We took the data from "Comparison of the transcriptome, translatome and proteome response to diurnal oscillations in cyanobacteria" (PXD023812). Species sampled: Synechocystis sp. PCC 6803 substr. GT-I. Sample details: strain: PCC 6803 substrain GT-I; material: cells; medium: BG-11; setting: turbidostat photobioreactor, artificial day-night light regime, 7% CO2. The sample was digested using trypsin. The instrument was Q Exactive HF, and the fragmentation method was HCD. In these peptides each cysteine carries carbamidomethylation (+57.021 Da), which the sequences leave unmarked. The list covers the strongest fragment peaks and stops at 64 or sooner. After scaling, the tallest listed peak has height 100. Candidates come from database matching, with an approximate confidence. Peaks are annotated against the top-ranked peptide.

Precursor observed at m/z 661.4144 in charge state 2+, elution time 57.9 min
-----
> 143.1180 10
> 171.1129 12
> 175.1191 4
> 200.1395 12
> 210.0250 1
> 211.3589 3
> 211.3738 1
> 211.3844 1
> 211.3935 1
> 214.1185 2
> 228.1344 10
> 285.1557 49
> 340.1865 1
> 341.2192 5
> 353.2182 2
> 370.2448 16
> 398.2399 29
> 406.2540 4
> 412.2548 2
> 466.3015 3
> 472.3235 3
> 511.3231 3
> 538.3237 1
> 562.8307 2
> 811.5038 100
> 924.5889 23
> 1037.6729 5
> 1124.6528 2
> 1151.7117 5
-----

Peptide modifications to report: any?
No, there is none to report.

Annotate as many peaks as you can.
y1 at 175.1191; y4 at 472.3235; y7 at 811.5038; y7++ at 406.2540; y8 at 924.5889; y9 at 1037.6729; y10 at 1151.7117; b2 at 171.1129; b3 at 285.1557; b4 at 398.2399; b5 at 511.3231; a2 at 143.1180; a4 at 370.2448; int NI-CO at 200.1395; int VN at 214.1185; int NI at 228.1344; int PLE at 340.1865; int NII at 341.2192; int PLEVV at 538.3237

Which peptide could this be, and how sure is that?
- AVNIIPLEVVVR [99%]

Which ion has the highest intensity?
Identity of m/z 811.5038: y7 - the last 7 residues (PLEVVVR), charge 1+.